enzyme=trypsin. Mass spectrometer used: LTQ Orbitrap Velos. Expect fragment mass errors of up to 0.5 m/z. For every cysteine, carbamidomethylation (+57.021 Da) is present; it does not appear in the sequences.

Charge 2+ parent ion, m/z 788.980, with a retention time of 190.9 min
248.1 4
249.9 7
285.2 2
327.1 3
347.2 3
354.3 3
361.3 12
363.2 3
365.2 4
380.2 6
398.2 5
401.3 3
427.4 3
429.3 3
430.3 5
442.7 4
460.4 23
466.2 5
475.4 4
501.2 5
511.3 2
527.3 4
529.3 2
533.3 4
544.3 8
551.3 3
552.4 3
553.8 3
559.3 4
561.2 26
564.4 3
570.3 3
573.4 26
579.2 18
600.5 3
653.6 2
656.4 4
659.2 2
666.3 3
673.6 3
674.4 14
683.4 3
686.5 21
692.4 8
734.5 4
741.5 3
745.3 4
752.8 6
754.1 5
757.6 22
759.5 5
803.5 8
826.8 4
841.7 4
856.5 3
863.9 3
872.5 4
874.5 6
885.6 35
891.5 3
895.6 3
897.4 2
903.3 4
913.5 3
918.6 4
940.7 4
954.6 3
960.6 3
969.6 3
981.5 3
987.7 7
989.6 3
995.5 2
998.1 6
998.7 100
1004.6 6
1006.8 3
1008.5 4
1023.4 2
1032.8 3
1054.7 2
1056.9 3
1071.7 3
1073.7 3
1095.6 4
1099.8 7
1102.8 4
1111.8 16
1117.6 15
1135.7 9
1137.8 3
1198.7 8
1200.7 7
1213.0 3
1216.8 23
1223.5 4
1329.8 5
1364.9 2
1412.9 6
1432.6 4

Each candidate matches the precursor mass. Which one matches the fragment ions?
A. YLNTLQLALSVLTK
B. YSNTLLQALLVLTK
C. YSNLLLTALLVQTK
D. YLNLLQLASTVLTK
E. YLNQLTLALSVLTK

Candidate B: YSNTLLQALLVLTK. Matching the b and y ions to the spectrum gives 6 for A, 19 for B, 8 for C, 10 for D and 6 for E.

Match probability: 0.90
Explained peaks: [(248.1, "y2"), (347.2, "b3-H2O"), (361.3, "y3"), (365.2, "b3"), (460.4, "y4"), (466.2, "b4"), (551.3, "a5"), (561.2, "b5-H2O"), (573.4, "y5"), (579.2, "b5"), (674.4, "b6-H2O"), (686.5, "y6"), (692.4, "b6"), (757.6, "y7"), (803.5, "b7-NH3"), (874.5, "b8-NH3"), (885.6, "y8"), (891.5, "b8"), (998.7, "y9"), (1004.6, "b9"), (1111.8, "y10"), (1117.6, "b10"), (1198.7, "b11-H2O"), (1216.8, "b11"), (1329.8, "b12"), (1412.9, "b13-H2O")]